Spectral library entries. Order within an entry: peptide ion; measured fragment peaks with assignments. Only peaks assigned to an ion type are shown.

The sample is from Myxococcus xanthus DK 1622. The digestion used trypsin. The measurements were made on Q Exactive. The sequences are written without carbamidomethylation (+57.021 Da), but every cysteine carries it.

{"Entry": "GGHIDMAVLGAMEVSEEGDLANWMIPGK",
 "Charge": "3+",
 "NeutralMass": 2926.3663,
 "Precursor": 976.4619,
 "mz": [201.123, 204.135, 229.118, 252.108, 261.090, 283.177, 301.130, 301.187, 302.099, 414.271, 432.172, 476.242, 480.221, 511.759, 611.262, 682.296, 781.365, 845.432, 894.449, 916.476, 951.468, 1022.509, 1144.575, 1153.550, 1201.613, 1282.590, 1381.656, 1546.717],
 "abundance": [29, 171, 26, 27, 45, 34, 26, 999, 49, 98, 34, 30, 23, 26, 25, 64, 111, 26, 82, 46, 38, 104, 24, 40, 44, 61, 42, 31],
 "ion": ["internal-ID-CO", "y2", "internal-ID", "b3", "internal-ME", "y3-H2O", "internal-NW", "y3", "internal-EGD", "y4", "internal-NWM", "b10²⁺", "b5", "b11²⁺", "b6", "b7", "b8", "y7", "b9", "y8", "b10", "b11", "y10", "b12", "y11", "b13", "b14", "y14"]}
Confidence: 99%